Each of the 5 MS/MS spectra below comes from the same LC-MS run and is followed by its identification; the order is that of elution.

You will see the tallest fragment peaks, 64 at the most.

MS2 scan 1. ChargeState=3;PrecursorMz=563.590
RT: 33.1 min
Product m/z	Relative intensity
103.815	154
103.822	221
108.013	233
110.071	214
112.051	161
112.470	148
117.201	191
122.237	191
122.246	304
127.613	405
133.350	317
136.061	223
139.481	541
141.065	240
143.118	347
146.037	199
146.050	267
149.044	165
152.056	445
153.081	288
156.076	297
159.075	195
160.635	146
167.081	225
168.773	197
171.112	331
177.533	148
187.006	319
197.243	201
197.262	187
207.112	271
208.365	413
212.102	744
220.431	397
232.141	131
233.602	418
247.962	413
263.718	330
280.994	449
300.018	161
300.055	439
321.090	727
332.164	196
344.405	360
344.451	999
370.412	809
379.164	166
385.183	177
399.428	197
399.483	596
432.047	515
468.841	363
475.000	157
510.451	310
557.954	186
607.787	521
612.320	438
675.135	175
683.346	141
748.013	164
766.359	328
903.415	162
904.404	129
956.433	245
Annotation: 232.141 [y2]; 766.359 [y8]; 903.415 [y9]; 607.787 [y12(2+)]; 159.075 [b2]; 141.065 [b2-18]; 212.102 [b3-18]; 110.071 [imm H]
Rank 1: GTAMNPVDHPHGGGEGR
Posterior probability: 0.90
Modifications: none | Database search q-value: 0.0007 | Residues whose order the peaks leave open: G1-T2, A3-N5, P6-D8, P10-E15, G16-R17

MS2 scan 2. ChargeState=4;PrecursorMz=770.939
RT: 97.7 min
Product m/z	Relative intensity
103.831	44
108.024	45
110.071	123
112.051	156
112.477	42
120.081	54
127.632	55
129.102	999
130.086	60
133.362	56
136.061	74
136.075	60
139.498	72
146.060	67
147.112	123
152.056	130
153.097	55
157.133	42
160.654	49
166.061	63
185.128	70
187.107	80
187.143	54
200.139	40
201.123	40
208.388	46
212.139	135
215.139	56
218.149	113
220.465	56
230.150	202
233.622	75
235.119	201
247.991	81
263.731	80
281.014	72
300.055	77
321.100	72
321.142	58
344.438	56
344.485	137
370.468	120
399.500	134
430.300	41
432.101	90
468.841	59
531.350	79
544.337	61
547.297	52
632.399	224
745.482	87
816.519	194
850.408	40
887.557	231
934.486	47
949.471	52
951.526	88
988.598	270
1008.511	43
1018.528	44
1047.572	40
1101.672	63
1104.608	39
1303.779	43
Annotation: 147.112 [y1]; 218.149 [y2]; 430.300 [y4]; 531.350 [y5]; 632.399 [y6]; 745.482 [y7]; 816.519 [y8]; 887.557 [y9]; 988.598 [y10]; 1101.672 [y11]; 1303.779 [y13]; 230.150 [b2]; 1104.608 [b11]; 129.102 [y1-18]; 130.086 [y1-17]; 200.139 [y2-18]; 201.123 [y2-17]; 212.139 [b2-18]; 547.297 [internal-PHVNV]; 110.071 [imm H]
Rank 1: TKPHVNVGTIGHVDHGKTTLTAAITTVLAK
Posterior probability: 0.90
Modifications: none | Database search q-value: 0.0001 | Residues whose order the peaks leave open: T1-K2, P3-G11, H12-K17, V27-L28

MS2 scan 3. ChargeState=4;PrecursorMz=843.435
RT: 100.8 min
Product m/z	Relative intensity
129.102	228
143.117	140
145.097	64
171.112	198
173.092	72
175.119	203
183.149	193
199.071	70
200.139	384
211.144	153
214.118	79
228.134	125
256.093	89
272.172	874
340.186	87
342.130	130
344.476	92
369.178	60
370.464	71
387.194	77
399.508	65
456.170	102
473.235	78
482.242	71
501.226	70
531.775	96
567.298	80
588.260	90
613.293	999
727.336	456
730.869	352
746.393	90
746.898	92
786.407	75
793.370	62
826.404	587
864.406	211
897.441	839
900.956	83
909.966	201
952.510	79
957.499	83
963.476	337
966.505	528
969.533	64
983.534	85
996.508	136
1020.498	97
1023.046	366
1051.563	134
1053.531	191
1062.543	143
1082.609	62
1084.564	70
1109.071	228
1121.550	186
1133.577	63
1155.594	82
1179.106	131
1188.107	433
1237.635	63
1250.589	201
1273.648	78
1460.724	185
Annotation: 175.119 [y1]; 272.172 [y2]; 387.194 [y3]; 613.293 [y5]; 727.336 [y6]; 826.404 [y7]; 897.441 [y8]; 996.508 [y9]; 1053.531 [y10]; 173.092 [b2]; 473.235 [b5]; 588.260 [b6]; 864.406 [b8]; 963.476 [b9]; 482.242 [b9(2+)]; 1062.543 [b10]; 531.775 [b10(2+)]; 1133.577 [b11]; 567.298 [b11(2+)]; 746.393 [b14(2+)]; 909.966 [b17(2+)]; 966.505 [b18(2+)]; 1023.046 [b19(2+)]; 1051.563 [b20(2+)]; 1109.071 [b21(2+)]; 1188.107 [b23(2+)]; 1237.635 [b24(2+)]; 786.407 [b15-17(2+)]; 900.956 [b17-18(2+)]; 957.499 [b18-18(2+)]; 1179.106 [b23-18(2+)]; 145.097 [a2]; 143.117 [internal-VA-28]; 171.112 [internal-VA]; 214.118 [internal-VN]; 228.134 [internal-GVA]; 342.130 [internal-PED]; 456.170 [internal-NPED]; 746.898 [b14(2+) isotope]
Rank 1: TADGKDYLVVATTRPETLLGDTGVAVNPEDPR
Posterior probability: 0.99
Modifications: none | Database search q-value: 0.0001 | Residues whose order the peaks leave open: T1-A2, D3-K5, Y7-L8, T12-R14, P15-T17, P28-E29

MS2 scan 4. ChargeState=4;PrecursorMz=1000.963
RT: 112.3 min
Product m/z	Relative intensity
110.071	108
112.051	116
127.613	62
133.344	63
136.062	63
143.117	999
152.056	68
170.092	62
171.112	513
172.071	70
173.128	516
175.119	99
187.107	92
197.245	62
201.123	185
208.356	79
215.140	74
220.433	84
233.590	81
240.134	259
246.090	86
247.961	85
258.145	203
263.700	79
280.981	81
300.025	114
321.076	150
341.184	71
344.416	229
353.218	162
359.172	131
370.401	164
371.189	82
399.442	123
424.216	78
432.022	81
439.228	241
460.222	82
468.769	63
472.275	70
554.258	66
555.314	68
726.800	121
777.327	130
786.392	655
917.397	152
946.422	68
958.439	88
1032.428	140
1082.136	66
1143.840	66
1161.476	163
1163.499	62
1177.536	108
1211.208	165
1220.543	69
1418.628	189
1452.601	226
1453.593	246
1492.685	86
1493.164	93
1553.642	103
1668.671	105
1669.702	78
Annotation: 175.119 [y1]; 439.228 [y3]; 554.258 [y4]; 917.397 [y7]; 1032.428 [y8]; 1161.476 [y9]; 1452.601 [y12]; 726.800 [y12(2+)]; 1553.642 [y13]; 777.327 [y13(2+)]; 1668.671 [y14]; 1418.628 [y24(2+)]; 958.439 [y33(4+)]; 171.112 [b2]; 258.145 [b3]; 472.275 [b5]; 240.134 [b3-18]; 353.218 [b4-18]; 555.314 [b6-18]; 143.117 [a2]; 173.128 [internal-IS-28]; 187.107 [internal-SV]; 201.123 [internal-IS]; 215.140 [internal-IT]; 359.172 [internal-VMQ]; 110.071 [imm H]; 1453.593 [y12 isotope]
Rank 1: GISITTSVMQFPYHDCLVNLLDTPGHEDFSEDTYR
Posterior probability: 0.90
Modifications: none | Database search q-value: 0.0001 | Residues whose order the peaks leave open: G1-I2, I4-T5, T6-F11, P12-L21, P24-H26, F29-E31, T33-Y34

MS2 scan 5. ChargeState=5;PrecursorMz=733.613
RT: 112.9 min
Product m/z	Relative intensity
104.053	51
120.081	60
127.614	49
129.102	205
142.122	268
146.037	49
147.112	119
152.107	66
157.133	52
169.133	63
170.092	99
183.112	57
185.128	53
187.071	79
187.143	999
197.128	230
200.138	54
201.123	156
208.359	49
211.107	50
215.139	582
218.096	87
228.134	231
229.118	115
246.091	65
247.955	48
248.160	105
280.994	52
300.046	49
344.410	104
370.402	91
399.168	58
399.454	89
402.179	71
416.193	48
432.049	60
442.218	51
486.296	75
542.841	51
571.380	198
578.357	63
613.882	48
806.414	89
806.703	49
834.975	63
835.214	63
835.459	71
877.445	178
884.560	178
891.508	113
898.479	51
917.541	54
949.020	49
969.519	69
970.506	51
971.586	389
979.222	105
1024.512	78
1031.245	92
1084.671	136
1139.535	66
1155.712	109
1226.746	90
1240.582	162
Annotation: 147.112 [y1]; 248.160 [y2]; 571.380 [y5]; 884.560 [y8]; 971.586 [y9]; 486.296 [y9(2+)]; 1084.671 [y10]; 542.841 [y10(2+)]; 1155.712 [y11]; 578.357 [y11(2+)]; 1226.746 [y12]; 613.882 [y12(2+)]; 891.508 [y18(2+)]; 949.020 [y19(2+)]; 979.222 [y29(3+)]; 1031.245 [y31(3+)]; 215.139 [b2]; 898.479 [b27(3+)]; 129.102 [y1-18]; 197.128 [b2-18]; 187.143 [a2]; 157.133 [internal-AI-28]; 183.112 [internal-IS-18]; 185.128 [internal-AI]; 187.071 [internal-GE]; 200.138 [internal-LN-28]; 201.123 [internal-IS]; 218.096 [internal-NM-28]; 228.134 [internal-LN]; 229.118 [internal-LD]; 246.091 [internal-NM]; 402.179 [internal-NMGV]; 416.193 [internal-LNMG]; 104.053 [imm M]
Rank 1: ITLNMGVGEAIADKKLLDNAAADLAAISGQKPLITK
Posterior probability: 0.90
Modifications: none | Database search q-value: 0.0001 | Residues whose order the peaks leave open: I1-T2, L3-M5, G6-V7, G8-L17, N19-L24, G29-K31, P32-I34

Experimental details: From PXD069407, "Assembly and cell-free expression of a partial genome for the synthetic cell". The sample: material: cell-free expression reaction (PURE system); time: 16 h at 37 °C; extract: tryptic digest. Protease: trypsin. Acquisition was done on Q Exactive.